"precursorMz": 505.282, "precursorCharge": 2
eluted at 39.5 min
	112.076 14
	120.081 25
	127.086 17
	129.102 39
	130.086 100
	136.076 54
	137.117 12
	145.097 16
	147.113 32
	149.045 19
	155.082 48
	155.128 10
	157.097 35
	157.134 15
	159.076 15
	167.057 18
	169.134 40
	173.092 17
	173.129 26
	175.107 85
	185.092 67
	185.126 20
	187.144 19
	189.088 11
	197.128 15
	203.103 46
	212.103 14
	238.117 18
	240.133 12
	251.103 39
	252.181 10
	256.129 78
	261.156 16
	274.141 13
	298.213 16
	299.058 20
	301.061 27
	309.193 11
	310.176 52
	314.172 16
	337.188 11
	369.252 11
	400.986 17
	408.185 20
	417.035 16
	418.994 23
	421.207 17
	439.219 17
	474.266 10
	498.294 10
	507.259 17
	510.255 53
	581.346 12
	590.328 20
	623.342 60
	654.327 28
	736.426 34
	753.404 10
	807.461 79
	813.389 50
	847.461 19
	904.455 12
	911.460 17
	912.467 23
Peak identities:
| m/z | ion |
|---|---|
| 147.113 | y1 |
| 310.176 | y2 |
| 439.219 | y3 |
| 510.255 | y4 |
| 623.342 | y5 |
| 736.426 | y6 |
| 807.461 | y7 |
| 203.103 | b2 |
| 274.141 | b3 |
| 129.102 | y1-18 |
| 130.086 | y1-17 |
| 421.207 | y3-18 |
| 185.092 | b2-18 |
| 256.129 | b3-18 |
| 175.107 | a2 |
| 145.097 | int(TA-28) |
| 155.082 | int(TA-18) |
| 173.092 | int(TA) |
| 298.213 | int(AII) |
| 314.172 | int(IAE) |
| 369.252 | int(AIIA) |
| 136.076 | imm(Y) |
Peptide: TTAIIAEYK (secure, 99%)
Calculated mass: 1008.5492 Da
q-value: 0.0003
Species: Homo sapiens
Measured neutral mass: 1008.549 Da
Residues whose order the peaks leave open: none

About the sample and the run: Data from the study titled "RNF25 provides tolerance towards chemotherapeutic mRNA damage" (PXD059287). The biological source of the sample is Homo sapiens. The sample: strain: HAP1; material: cells; dose: 5 µM; time: 4 hours; extract: diGly (ubiquitin remnant) peptide enrichment. Enzyme: trypsin. These are HCD spectra acquired on Q Exactive Plus.